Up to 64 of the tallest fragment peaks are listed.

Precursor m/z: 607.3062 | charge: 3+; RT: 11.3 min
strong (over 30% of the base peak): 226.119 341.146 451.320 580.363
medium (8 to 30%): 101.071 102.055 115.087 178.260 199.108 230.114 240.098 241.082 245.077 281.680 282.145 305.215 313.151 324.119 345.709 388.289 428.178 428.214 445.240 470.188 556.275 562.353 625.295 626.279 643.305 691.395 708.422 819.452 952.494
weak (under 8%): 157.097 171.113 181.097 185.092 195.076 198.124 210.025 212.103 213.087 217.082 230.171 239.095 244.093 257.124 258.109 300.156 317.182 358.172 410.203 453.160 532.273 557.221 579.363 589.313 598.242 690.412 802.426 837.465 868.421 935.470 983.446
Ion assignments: imm Q = 101.071 | imm E = 102.055 | internal SP-28 = 157.097 | a2 = 171.113 | b2-18 = 181.097 | internal SP = 185.092 | internal PQ-28 = 198.124 | b2 = 199.108 | internal TQ-18 = 212.103 | internal DE-28 = 217.082 | internal PQ = 226.119 | internal TQ = 230.114 | internal EQ-18 = 240.098 | internal QD = 244.093 | internal DE = 245.077 | internal QQ = 257.124 | internal EQ = 258.109 | y2-18^2+ = 281.680 | b3-18 = 282.145 | b3 = 300.156 | whole tag = 305.215 | internal QSP = 313.151 | internal PQD = 341.146 | y3-18^2+ = 345.709 | internal TQQ = 358.172 | b4-18 = 410.203 | internal SPQD = 428.178 | b4 = 428.214 | y1 = 451.320 | internal PQDE = 470.188 | b5 = 556.275 | y2-18 = 562.353 | y2 = 580.363 | b6-18 = 625.295 | b6-17 = 626.279 | b6 = 643.305 | y3-18 = 690.412 | y3-17 = 691.395 | y3 = 708.422 | y4-18 = 819.452 | y4 = 837.465 | b8 = 868.421 | y5-17 = 935.470 | y5 = 952.494 | b9 = 983.446
Top hit: PTTQQSPQDEQEK(+304.21) [0.99]
Modified residues: a TMTpro tag on K13; Calculated mass: 1818.8920 Da; Mass error: +2.6 ppm; Source protein: Vacuolar protein sorting-associated protein 35 (Vps35, Q9EQH3); Location: 2-14; Taxon: Mus musculus; Neutral mass: 1818.897 Da; Order taken from the database: P1-T2, P7-Q8

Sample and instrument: The biological source of the sample is Mus musculus. Recorded for this sample: material: heart. The proteins had been digested by trypsin. The spectra come from Orbitrap Fusion Lumos, and fragmentation was by HCD.